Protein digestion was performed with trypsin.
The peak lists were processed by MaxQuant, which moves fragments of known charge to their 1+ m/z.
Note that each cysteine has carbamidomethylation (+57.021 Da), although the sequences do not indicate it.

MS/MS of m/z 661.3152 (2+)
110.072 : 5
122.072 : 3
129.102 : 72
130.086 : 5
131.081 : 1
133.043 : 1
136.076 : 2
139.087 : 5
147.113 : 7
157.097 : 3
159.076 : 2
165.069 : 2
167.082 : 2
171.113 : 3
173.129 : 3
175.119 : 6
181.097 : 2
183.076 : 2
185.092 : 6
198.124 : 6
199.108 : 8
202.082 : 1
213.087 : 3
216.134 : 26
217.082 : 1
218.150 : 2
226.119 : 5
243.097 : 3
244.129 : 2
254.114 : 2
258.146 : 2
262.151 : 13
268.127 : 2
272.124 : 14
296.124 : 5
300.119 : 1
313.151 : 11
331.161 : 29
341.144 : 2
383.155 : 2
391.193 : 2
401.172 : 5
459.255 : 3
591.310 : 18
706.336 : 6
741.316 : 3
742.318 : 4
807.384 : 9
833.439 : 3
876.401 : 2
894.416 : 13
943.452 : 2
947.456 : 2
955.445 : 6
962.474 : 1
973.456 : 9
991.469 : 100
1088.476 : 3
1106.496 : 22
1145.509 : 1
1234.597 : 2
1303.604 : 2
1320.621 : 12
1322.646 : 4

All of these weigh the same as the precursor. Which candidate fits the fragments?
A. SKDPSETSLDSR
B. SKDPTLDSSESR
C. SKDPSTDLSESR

(C)

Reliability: 0.99
Annotation:
  157.097 internal-PS-CO
  167.082 internal-PS-H2O
  175.119 y1
  185.092 internal-PS
  198.124 b2-H2O
  199.108 b2-NH3
  213.087 internal-DP
  216.134 b2
  217.082 internal-TD
  244.129 internal-KD
  262.151 y2
  300.119 internal-DPS
  313.151 b3-H2O
  331.161 b3
  391.193 y3
  591.310 y5
  706.336 y6
  807.384 y7
  876.401 y8-H2O
  894.416 y8
  973.456 y9-H2O
  991.469 y9
  1088.476 y10-H2O
  1106.496 y10
  1234.597 y11